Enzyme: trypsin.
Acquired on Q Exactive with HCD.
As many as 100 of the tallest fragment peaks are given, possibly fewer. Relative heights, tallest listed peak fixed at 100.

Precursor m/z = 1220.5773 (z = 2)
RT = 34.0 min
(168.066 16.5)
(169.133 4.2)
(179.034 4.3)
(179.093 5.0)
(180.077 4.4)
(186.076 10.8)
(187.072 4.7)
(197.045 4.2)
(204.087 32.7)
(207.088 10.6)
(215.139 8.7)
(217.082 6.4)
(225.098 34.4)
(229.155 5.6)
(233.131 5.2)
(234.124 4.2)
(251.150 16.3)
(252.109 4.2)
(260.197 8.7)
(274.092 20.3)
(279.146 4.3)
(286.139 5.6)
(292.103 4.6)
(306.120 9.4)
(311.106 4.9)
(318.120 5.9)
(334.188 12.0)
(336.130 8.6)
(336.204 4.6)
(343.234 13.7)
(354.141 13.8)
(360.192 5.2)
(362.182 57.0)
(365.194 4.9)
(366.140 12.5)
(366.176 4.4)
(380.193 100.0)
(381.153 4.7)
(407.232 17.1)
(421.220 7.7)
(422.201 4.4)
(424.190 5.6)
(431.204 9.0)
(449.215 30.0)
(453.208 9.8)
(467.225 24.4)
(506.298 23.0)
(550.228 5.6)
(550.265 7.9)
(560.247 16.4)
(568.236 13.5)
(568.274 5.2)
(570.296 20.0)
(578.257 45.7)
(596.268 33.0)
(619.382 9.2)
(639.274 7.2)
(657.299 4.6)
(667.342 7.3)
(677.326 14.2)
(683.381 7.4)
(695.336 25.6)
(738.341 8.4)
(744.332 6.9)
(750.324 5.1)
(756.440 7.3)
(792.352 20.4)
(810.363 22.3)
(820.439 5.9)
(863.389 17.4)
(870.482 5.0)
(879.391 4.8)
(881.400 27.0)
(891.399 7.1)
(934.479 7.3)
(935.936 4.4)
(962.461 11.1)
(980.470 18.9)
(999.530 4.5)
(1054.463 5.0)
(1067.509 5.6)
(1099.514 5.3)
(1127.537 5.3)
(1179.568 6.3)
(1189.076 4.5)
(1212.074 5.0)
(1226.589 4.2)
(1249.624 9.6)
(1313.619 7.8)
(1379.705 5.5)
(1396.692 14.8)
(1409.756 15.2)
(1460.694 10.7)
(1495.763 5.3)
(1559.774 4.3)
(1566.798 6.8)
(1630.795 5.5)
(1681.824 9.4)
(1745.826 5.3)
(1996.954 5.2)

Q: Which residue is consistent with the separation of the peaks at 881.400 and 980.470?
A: Peak-to-peak difference 99.070; matches valine (V), residue mass 99.068.

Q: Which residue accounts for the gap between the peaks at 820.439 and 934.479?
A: Observed difference: 114.040. Matching residue: asparagine (N). Residue mass: 114.043.

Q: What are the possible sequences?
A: ELHSEVDAVFSYENHLYM[Oxidation]IK (very strong)

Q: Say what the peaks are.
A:
  380.19 b3+
  362.18 b3-H2O+
  578.26 b5-H2O+
  225.10 int. HS
  596.27 b5+
  449.22 b4-H2O+
  881.40 b8+
  695.34 b6+
  467.23 b4+
  506.30 y4-CH4SO+
  810.36 b7+
  792.35 b7-H2O+
  570.30 y4+
  980.47 b9+
  863.39 b8-H2O+
  407.23 y3+
  251.15 int. LH
  1396.69 y11-CH4SO+
  677.33 b6-H2O+
  354.14 int. HSE
  343.23 y3-CH4SO+
  962.46 b9-H2O+
  1460.69 y11+
  207.09 int. HS-H2O
  453.21 int. HSEV
  1249.62 y10-CH4SO+
  1681.82 y14-CH4SO+
  619.38 y5-CH4SO+
  260.20 y2+
  215.14 a2+
  336.13 int. HSE-H2O
  1313.62 y10+
  683.38 y5+
  934.48 y7+
  667.34 a6+
  756.44 y6-CH4SO+
  1566.80 y13-CH4SO+
  217.08 int. SE
  820.44 y6+
  424.19 int. LYM[Oxidation]
  286.14 int. VDA
  1630.80 y13+
  1745.83 y14+
  1495.76 y12-CH4SO+
  1127.54 b10+
  1099.51 y18++
  568.27 a5+
  1996.95 y17-CH4SO+
  1212.07 p-NH3++
  870.48 y7-CH4SO+
  365.19 int. NHL
  311.11 int. YM[Oxidation]
  879.39 b15++
  381.15 int. ENH
  187.07 int. DA
  999.53 y8-CH4SO+
  935.94 b16++
  252.11 int. NH
  1226.59 y9+

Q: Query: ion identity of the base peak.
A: m/z 380.193 represents b3+, namely the first 3 residues (ELH), charge 1+.